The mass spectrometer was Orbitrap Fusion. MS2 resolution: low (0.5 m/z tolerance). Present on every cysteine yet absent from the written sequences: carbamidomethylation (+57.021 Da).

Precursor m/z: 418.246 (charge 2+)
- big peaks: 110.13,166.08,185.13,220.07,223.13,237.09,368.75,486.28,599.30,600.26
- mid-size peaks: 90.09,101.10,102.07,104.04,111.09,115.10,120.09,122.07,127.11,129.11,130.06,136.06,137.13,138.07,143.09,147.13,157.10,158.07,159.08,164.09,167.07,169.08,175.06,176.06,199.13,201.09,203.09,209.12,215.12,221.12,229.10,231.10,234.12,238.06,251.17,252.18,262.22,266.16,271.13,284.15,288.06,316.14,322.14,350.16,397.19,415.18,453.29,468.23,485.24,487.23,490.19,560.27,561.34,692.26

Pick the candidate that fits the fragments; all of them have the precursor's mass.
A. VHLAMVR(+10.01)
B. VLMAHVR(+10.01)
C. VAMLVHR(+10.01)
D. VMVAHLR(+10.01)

It is A, VHLAMVR(+10.01). b and y ion matches: 8 for A, 4 for B, 4 for C and 3 for D.

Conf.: almost certain
Peak labels: 104.04 [imm. M] | 110.13 [imm. H] | 185.13 [y1] | 209.12 [a2] | 237.09 [b2] | 266.16 [y2-H2O] | 284.15 [y2] | 322.14 [a3] | 350.16 [b3] | 368.75 [y6++] | 397.19 [y3-H2O] | 415.18 [y3] | 468.23 [y4-H2O] | 486.28 [y4] | 487.23 [y4 13C] | 599.30 [y5] | 600.26 [y5 13C]